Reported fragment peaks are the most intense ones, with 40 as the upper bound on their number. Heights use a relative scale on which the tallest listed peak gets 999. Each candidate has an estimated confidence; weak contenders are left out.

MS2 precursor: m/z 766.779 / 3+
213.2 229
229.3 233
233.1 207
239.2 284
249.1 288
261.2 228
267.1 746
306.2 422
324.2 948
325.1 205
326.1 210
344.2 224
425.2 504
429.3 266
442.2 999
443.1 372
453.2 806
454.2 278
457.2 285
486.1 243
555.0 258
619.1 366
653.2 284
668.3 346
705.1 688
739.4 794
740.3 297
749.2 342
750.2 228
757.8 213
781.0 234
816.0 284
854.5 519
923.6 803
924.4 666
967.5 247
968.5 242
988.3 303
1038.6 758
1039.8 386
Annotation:
* 442.2 = y4
* 668.3 = y6 +LI
* 739.4 = y7 +A
* 854.5 = y8 +D
* 967.5 = y9 +I
* 1038.6 = y10 +A
* 619.1 = y11^2 +K[Butyryl]
* 923.6 = y17^2
* 988.3 = y18^2 +E
* 705.1 = y19^3 +H
* 324.2 = b3 +SVH
* 453.2 = b4 +E
* 816.0 = b15^2
* 425.2 = y4-NH3 or a4
* 443.1 = y4 M+1
* 454.2 = b4 M+1
* 740.3 = y7 M+1
Candidates, best first:
#1 SVHEPLQTGIK[Butyryl]AIDALIPIGR: 75%

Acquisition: The sample was obtained from Bacillus subtilis subsp. subtilis NCIB 3610 = ATCC 6051 = DSM 10. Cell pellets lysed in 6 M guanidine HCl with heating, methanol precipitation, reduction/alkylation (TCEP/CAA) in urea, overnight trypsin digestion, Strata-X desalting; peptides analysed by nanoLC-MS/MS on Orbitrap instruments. The sample: strain: NCIB 3610; material: pellicle biofilm cells; time: 28 h. Proteolysis: trypsin. Fragmentation was done with HCD. The fragment scans are low resolution (about ±0.5 m/z).